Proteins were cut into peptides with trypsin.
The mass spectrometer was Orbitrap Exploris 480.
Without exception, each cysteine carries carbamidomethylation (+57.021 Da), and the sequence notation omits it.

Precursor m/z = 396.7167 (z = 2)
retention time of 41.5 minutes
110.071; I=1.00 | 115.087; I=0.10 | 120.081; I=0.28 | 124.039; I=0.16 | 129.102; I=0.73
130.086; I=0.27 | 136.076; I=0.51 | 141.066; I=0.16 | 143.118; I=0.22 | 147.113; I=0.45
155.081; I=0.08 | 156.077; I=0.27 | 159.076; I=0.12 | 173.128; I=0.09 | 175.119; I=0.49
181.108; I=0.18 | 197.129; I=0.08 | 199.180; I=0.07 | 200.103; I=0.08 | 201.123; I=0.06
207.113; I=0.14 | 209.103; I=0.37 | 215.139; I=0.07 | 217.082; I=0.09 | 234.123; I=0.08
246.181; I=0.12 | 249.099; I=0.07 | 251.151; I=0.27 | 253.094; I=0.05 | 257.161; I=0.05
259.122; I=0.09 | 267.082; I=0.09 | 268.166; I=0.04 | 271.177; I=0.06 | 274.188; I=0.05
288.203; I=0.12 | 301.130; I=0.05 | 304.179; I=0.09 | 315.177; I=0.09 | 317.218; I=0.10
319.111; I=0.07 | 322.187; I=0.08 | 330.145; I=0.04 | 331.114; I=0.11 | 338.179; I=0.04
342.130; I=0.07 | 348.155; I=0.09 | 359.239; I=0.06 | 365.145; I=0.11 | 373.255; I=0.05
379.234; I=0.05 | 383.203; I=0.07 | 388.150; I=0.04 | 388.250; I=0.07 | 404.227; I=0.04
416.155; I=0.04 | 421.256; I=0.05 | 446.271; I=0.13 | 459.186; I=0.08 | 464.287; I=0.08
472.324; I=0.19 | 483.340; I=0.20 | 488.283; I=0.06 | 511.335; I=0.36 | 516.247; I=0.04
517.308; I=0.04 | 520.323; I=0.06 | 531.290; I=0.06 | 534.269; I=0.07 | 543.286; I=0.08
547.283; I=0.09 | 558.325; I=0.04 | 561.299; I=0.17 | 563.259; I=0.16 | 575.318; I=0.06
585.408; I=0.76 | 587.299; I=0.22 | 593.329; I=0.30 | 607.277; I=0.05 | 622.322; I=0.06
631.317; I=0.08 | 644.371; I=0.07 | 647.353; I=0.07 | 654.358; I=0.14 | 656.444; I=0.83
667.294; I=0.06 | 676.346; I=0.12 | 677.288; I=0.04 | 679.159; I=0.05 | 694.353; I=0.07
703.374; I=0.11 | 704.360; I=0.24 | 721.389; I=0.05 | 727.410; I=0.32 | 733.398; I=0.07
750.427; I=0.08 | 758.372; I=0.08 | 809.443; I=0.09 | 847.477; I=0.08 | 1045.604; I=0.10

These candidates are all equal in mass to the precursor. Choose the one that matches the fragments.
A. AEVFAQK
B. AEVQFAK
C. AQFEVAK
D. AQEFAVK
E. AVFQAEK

D = AQEFAVK.

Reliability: near certain
Peak annotations: 120.081 [Imm-F] | 129.102 [y(1)-H2O] | 130.086 [y(1)-NH3] | 147.113 [y(1)] | 200.103 [b(2)] | 246.181 [y(2)] | 317.218 [y(3)] | 459.186 [b(4)-NH3] | 464.287 [y(4)] | 575.318 [y(5)-H2O] | 593.329 [y(5)] | 703.374 [y(6)-H2O] | 704.360 [y(6)-NH3] | 721.389 [y(6)]
Apparently also in the isolation window: HALVVVR/2 at m/z 397.26, with 175.119 [y(1)] | 209.103 [b(2)] | 274.188 [y(2)] | 322.187 [b(3)] | 373.255 [y(3)] | 421.256 [b(4)] | 472.324 [y(4)] | 520.323 [b(5)] | 585.408 [y(5)] | 656.444 [y(6)]